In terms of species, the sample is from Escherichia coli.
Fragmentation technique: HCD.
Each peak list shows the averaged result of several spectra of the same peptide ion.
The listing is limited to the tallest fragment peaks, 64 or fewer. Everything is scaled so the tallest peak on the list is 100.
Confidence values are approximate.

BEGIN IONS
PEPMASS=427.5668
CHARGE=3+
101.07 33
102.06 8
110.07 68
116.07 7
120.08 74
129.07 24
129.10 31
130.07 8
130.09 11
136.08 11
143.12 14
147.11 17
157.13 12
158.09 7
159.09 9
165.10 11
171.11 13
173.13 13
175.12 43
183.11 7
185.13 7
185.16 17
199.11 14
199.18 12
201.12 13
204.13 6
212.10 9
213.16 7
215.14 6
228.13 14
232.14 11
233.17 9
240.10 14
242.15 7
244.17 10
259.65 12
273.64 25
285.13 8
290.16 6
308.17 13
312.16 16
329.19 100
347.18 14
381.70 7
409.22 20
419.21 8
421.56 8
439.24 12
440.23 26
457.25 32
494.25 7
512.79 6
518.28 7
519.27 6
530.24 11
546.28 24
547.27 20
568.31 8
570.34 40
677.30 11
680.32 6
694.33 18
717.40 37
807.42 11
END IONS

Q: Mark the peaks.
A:
175.12 → y1
232.14 → y2
329.19 → y3
165.10 → y3(2+)
457.25 → y4
570.34 → y5
717.40 → y6
512.79 → y9(2+)
158.09 → y1-NH3
312.16 → y3-NH3
439.24 → y4-H2O
440.23 → y4-NH3
240.10 → b2-NH3
409.22 → b4-H2O
546.28 → b5-H2O
547.27 → b5-NH3
273.64 → b5-H2O(2+)
694.33 → b6-NH3
347.18 → b6-H2O(2+)
807.42 → b7-NH3
101.07 → a1
421.56 → parent-H2O(3+)
143.12 → GL-CO internal
171.11 → GL internal
242.15 → IQ internal
285.13 → HF internal
308.17 → GLH internal
110.07 → imm(H)
120.08 → imm(F)

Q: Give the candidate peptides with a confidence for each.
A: QQGLHFIQPGR, 0.99

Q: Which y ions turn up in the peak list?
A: y1, y2, y3, y4, y5, y6 and y9.

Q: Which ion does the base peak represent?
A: m/z 329.19, ion y3, the last 3 residues (PGR), charge 1+.

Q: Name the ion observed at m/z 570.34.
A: At m/z 570.34: y5, corresponding to the last 5 residues (IQPGR), charge 1+.